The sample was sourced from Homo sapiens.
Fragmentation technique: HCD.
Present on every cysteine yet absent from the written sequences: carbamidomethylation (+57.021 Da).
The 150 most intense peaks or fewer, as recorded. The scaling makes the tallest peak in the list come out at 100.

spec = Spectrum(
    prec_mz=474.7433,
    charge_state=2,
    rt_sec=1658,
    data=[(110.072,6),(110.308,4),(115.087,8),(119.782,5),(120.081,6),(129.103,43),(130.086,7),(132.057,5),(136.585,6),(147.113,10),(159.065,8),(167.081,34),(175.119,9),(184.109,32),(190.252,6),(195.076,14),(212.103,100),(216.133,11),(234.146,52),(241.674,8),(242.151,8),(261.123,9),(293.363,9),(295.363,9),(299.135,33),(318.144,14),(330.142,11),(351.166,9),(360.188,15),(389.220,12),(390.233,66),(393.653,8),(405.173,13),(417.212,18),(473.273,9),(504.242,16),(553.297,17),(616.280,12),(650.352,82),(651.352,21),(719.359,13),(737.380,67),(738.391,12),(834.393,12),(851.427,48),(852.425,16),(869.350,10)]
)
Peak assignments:
* 147.113 = y_1
* 234.146 = y_2
* 390.233 = y_4
* 553.297 = y_5
* 650.352 = y_6
* 737.380 = y_7
* 851.427 = y_8
* 212.103 = b_2
* 299.135 = b_3
* 616.280 = b_6
* 129.103 = y_1-H2O
* 130.086 = y_1-NH3
* 216.133 = y_2-H2O
* 360.188 = y_7-H2O++
* 834.393 = y_8-NH3
* 417.212 = y_8-H2O++
* 195.076 = b_2-NH3
* 184.109 = a_2
* 261.123 = PY internal
* 318.144 = PYG internal
* 504.242 = PYGVS internal
* 651.352 = y_6 13C
* 852.425 = y_8 13C
Candidates, best first:
* PNSPYGVSK (very strong, 99%)
PTMs: none | Share of listed intensity explained: 76% | Bonds covered: 8 of 8